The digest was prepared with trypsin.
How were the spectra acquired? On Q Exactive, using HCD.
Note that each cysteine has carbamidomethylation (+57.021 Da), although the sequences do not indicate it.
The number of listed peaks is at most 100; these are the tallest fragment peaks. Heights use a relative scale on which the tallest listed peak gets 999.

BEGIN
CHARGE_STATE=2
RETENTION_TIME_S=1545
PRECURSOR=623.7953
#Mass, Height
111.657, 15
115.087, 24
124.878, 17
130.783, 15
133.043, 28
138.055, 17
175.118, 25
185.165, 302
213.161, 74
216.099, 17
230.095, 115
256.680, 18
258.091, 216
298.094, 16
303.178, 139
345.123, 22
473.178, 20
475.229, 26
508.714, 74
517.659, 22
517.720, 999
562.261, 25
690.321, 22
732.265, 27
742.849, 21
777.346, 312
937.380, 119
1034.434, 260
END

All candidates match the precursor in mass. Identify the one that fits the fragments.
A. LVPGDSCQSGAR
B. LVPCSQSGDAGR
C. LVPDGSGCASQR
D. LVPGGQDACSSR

The answer is B. How many b and y ions match? 6 for A, 10 for B, 6 for C and 5 for D.

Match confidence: 0.99
Peaks accounted for:
517.720 → y(10)(2+)
777.346 → y(8)
185.165 → a(2)
1034.434 → y(10)
258.091 → int. PC
303.178 → y(3)
937.380 → y(9)
230.095 → int. PC-28
213.161 → b(2)
508.714 → y(10)-18(2+)
133.043 → imm. C(cam)
475.229 → y(5)
562.261 → y(6)
175.118 → y(1)
345.123 → int. PCS
690.321 → y(7)
473.178 → int. PCSQ
216.099 → int. SQ